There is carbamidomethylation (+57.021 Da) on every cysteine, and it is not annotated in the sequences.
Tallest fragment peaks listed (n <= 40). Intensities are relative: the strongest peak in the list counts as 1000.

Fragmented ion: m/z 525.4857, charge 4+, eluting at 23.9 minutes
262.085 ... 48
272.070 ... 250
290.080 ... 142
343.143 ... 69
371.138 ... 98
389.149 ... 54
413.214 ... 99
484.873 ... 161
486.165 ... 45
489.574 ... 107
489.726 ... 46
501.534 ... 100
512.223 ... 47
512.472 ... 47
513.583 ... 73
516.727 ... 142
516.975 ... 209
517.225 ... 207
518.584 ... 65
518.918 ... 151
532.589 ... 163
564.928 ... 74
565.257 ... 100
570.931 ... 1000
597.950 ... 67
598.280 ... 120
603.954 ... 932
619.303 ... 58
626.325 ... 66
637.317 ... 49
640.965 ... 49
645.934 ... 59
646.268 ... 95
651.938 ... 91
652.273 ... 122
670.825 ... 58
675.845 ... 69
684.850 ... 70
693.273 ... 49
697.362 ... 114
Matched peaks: {"626.325": "y5", "697.362": "y6", "413.214": "y8++", "489.574": "y13+++", "532.589": "y14+++", "570.931": "y15+++", "603.954": "y16+++", "290.080": "b2", "389.149": "b3", "272.070": "b2-H2O", "371.138": "b3-H2O", "486.165": "b4-H2O", "693.273": "b12-NH3++", "262.085": "a2"}
Candidates, best first:
1) CQ[Deamidated]VDENERQNGAANHVEK	70%
2) CQVDENERQN[Deamidated]GAANHVEK	15%
Positional isomers that this scan does not fully resolve.
Source protein: Sodium/potassium/calcium exchanger 2 (Slc24a2, Q8BUN9)
Location: 395-412
Species: Mus musculus
Observed mass: 2097.914 Da

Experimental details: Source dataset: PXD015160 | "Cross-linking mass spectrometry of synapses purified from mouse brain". The material is from Mus musculus. Sample conditions: material: hippocampal synaptosomes; treatment: DSSO cross-linking. Digestion: trypsin. Spectra from LTQ Orbitrap, fragmentation method CID.